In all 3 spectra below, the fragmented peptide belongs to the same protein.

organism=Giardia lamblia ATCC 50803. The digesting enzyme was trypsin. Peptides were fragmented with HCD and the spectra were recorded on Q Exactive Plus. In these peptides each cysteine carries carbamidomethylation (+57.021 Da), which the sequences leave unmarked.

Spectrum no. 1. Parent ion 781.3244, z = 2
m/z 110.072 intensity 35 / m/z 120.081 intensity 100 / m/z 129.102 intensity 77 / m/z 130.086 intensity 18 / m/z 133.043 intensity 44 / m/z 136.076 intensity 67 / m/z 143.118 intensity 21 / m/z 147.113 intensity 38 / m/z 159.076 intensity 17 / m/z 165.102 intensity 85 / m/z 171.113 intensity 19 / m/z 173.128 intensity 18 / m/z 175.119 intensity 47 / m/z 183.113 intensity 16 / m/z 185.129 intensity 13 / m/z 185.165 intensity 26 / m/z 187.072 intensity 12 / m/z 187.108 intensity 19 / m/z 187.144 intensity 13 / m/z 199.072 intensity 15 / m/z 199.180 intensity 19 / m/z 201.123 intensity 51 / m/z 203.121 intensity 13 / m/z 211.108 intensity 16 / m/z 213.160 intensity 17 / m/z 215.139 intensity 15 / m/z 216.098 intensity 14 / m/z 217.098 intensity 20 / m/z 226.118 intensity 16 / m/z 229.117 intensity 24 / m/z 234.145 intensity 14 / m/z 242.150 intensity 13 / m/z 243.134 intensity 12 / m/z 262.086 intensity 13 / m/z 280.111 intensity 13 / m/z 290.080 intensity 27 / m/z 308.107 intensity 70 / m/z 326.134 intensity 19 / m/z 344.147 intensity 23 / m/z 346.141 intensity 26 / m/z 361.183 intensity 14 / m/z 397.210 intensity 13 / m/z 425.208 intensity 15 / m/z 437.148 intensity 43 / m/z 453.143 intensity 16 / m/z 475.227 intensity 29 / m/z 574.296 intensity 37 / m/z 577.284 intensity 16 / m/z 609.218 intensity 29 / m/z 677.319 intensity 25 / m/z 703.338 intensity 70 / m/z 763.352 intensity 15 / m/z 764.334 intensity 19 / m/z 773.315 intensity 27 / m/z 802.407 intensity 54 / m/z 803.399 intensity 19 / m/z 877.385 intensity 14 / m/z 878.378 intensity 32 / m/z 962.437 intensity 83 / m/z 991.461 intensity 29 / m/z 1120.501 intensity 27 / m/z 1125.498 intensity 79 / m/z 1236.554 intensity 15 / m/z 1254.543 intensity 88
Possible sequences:
1. FCEYCVEVNGER (99%)
Peaks accounted for: Imm-F at 120.081, Imm-C(cam) at 133.043, Imm-Y at 136.076, int GE-CO at 159.076, y1 at 175.119, int GE at 187.072, int CE-CO at 262.086, a2 at 280.111, int CE at 290.080, b2 at 308.107, y3 at 361.183, b3 at 437.148, int CEY at 453.143, y4 at 475.227, y5 at 574.296, y6 at 703.338, y7 at 802.407, y8 at 962.437, y9 at 1125.498, y10 at 1254.543
Likely co-fragmented peptide: EVDVEIDDAAEETK (2+), giving y1 at 147.113, b2 at 229.117, b3 at 344.147, y5 at 577.284, y7 at 763.352, y8 at 878.378, y9 at 991.461, y10 at 1120.501

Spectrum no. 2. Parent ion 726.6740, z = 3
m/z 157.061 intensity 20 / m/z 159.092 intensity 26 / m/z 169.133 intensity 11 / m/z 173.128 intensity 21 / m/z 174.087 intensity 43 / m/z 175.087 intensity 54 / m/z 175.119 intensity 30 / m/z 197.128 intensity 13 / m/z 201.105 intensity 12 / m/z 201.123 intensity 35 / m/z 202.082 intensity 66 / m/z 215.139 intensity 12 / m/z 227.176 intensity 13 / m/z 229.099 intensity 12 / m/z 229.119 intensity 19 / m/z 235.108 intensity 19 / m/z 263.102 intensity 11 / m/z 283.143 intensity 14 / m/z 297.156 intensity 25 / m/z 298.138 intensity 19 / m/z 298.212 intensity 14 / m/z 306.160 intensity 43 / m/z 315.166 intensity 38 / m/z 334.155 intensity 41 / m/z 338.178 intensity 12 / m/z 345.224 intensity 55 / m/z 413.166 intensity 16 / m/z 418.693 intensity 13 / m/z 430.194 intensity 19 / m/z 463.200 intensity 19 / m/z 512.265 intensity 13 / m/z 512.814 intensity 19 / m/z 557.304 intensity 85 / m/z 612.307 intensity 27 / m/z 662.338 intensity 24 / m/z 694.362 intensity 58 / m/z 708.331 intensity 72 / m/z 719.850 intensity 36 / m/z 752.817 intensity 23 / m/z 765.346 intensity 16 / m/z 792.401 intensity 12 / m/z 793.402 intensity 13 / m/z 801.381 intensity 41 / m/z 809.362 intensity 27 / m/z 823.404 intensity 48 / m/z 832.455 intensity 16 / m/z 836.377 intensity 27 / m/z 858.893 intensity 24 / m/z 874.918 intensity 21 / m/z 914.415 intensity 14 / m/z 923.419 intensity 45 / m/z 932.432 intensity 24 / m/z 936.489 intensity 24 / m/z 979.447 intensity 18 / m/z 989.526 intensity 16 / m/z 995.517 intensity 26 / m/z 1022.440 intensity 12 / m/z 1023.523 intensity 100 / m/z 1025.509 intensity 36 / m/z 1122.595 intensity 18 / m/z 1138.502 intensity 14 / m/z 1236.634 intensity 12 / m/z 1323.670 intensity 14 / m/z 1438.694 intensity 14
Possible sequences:
1. NSLDFYDSNVSIEHPDGIR (99%)
Peaks accounted for: int SL-CO at 173.128, a2 at 174.087, y1 at 175.119, int SL at 201.123, b2 at 202.082, int LD at 229.119, int DF-CO at 235.108, int DF at 263.102, b3-H2O at 297.156, b3-NH3 at 298.138, b3 at 315.166, y3 at 345.224, b4-NH3 at 413.166, b4 at 430.194, y9²⁺ at 512.265, y5 at 557.304, y12²⁺ at 662.338, y6 at 694.362, y13²⁺ at 719.850, y14²⁺ at 801.381, y7 at 823.404, y15²⁺ at 874.918, y16-H2O²⁺ at 923.419, y16²⁺ at 932.432, y8 at 936.489, y9 at 1023.523, y10 at 1122.595, y11 at 1236.634, y12 at 1323.670, y13 at 1438.694

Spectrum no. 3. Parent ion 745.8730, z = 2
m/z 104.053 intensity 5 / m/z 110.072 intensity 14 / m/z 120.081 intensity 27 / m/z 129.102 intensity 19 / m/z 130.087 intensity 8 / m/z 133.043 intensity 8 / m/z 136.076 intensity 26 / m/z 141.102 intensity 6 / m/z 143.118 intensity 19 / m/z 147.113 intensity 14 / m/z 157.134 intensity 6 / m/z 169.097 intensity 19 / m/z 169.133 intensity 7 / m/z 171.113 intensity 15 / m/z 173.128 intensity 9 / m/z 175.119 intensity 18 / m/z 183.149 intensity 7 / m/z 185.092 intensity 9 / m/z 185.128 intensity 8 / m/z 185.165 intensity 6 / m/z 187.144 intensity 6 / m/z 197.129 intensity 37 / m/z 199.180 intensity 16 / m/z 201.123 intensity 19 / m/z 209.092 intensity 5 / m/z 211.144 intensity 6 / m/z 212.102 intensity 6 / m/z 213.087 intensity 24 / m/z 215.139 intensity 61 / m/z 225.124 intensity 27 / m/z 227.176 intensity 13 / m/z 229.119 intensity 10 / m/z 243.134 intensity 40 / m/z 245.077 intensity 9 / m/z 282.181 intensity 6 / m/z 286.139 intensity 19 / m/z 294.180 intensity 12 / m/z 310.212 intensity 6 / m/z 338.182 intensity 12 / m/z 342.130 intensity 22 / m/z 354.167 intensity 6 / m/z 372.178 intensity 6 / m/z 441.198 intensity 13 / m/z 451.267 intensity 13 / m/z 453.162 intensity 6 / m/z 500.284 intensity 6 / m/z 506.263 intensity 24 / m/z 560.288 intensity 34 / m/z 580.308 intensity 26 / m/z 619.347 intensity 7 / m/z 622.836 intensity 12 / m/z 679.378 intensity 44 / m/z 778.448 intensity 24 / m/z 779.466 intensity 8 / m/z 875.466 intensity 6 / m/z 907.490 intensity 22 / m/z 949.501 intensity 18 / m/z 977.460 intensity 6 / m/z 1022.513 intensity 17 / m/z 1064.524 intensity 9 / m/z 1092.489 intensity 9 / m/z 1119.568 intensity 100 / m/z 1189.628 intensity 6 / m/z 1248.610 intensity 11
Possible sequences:
1. ELEPDEVVELYR (99%)
Peaks accounted for: Imm-Y at 136.076, y1 at 175.119, int PD-CO at 185.092, int EV-CO at 201.123, int PD at 213.087, a2 at 215.139, b2-H2O at 225.124, int EV at 229.119, b2 at 243.134, int DE at 245.077, y2 at 338.182, int EPD at 342.130, b3-H2O at 354.167, b3 at 372.178, int PDEV at 441.198, y3 at 451.267, y9²⁺ at 560.288, y4 at 580.308, y5 at 679.378, y6 at 778.448, y7 at 907.490, y8 at 1022.513, y9 at 1119.568, y10 at 1248.610

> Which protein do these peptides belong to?
Dpy-30 motif-containing protein (GL50803_0095787, A8BYL5, Giardia intestinalis).

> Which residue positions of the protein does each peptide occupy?
ELEPDEVVELYR (133-144), NSLDFYDSNVSIEHPDGIR (765-783), FCEYCVEVNGER (815-826).

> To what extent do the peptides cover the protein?
The peptides cover 43 of the 1262 residues, i.e. 3%.